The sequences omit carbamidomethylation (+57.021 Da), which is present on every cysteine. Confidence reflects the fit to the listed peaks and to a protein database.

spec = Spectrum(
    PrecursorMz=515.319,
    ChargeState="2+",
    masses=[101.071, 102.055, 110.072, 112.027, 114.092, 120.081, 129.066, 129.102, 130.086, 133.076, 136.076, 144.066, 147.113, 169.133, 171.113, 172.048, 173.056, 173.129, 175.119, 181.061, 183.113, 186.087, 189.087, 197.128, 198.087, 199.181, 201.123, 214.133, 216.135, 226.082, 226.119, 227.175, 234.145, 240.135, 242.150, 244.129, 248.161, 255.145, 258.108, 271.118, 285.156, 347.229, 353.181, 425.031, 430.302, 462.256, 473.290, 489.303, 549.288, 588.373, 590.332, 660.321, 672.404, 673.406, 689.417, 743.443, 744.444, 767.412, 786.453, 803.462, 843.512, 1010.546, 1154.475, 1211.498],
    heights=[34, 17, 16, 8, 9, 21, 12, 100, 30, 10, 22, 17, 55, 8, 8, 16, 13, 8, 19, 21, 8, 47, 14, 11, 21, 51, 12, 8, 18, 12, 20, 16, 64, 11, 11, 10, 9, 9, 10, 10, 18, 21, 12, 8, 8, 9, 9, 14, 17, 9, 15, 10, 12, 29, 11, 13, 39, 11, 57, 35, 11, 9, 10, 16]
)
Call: ILNTVGAITK 0.99
PTMs: none
Chemical formula: C46H84N12O14
Cleavages seen: 6 of 9
Protein's organism: Xenopus laevis
Precursor neutral mass: 1028.623 Da
Termini: one end was not made by the enzyme
Order not fixed by the main ion series: G6-I8
Fragment ions: y1-H2O 129.102; y1-NH3 130.086; y1 147.113; a2 199.181; b2 227.175; y2 248.161; y5 489.303; y6 588.373; y7 689.417; y8 803.462

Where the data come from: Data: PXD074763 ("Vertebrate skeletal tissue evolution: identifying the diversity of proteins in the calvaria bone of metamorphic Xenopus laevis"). Sample from Xenopus laevis. Sample details: material: calvaria bone (frontoparietal); time: stage NF60 (metamorphic tadpole). Cleaved with trypsin. Instrument of acquisition: Q Exactive HF-X. Note that fragments of known charge are reported as if singly charged.